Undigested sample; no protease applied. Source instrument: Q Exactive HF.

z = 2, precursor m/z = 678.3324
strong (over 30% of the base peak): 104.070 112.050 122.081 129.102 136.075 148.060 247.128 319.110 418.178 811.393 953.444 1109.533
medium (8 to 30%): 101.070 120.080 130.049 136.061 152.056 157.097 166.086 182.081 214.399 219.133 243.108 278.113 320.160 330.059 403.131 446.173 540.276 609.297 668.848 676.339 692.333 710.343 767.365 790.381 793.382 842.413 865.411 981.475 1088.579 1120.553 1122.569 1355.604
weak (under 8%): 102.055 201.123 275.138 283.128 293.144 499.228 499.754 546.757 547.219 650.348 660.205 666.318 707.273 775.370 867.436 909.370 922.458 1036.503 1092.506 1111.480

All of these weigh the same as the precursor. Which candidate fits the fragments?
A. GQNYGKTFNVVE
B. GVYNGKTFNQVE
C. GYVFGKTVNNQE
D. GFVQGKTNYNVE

Selected: B, GVYNGKTFNQVE.

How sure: 99%
Annotated peaks:
imm Q: 101.070
imm E: 102.055
imm F: 120.080
a2: 129.102
y1-H2O: 130.049
imm Y: 136.075
y1: 148.060
b2: 157.097
y2: 247.128
b3: 320.160
b10-NH3²⁺: 546.757
b8: 867.436
y8: 922.458
b9: 981.475
y9: 1036.503
b10-NH3: 1092.506
b10: 1109.533